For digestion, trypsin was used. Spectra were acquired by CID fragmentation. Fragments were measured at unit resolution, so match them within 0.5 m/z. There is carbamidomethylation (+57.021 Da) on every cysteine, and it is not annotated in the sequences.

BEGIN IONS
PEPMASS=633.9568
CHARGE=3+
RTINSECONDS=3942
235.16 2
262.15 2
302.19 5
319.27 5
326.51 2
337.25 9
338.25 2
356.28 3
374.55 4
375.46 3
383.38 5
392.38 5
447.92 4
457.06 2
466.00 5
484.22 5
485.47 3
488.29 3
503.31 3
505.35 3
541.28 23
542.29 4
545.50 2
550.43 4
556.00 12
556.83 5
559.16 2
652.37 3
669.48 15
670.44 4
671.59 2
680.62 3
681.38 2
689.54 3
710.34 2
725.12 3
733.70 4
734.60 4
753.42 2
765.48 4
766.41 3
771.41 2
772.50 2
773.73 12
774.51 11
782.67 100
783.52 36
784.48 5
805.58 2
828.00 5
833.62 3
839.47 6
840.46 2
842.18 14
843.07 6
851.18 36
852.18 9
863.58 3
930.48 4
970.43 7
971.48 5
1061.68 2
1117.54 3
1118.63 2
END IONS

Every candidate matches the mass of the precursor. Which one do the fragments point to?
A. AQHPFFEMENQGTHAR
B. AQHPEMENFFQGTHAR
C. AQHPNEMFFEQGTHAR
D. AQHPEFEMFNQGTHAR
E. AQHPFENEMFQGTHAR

D, that is, AQHPEFEMFNQGTHAR. Totals of matched b and y ions: 16 for A, 12 for B, 11 for C, 22 for D and 13 for E.

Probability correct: 0.99
Peak annotations:
ion	m/z
b3-H2O	319.27
b3	337.25
y3	383.38
y8(2+)	466.00
y5	541.28
y5 isotope	542.29
y6-NH3	652.37
y6 or y11(2+)	669.48
b11(2+)	680.62
b6	710.34
y7-H2O	765.48
y13-H2O(2+)	773.73
y13(2+)	782.67
b14(2+)	828.00
b7	839.47
b7 isotope	840.46
y14-H2O(2+)	842.18
y14(2+)	851.18
b15(2+)	863.58
y8	930.48
b8	970.43
b8 isotope	971.48
y9	1061.68
b9	1117.54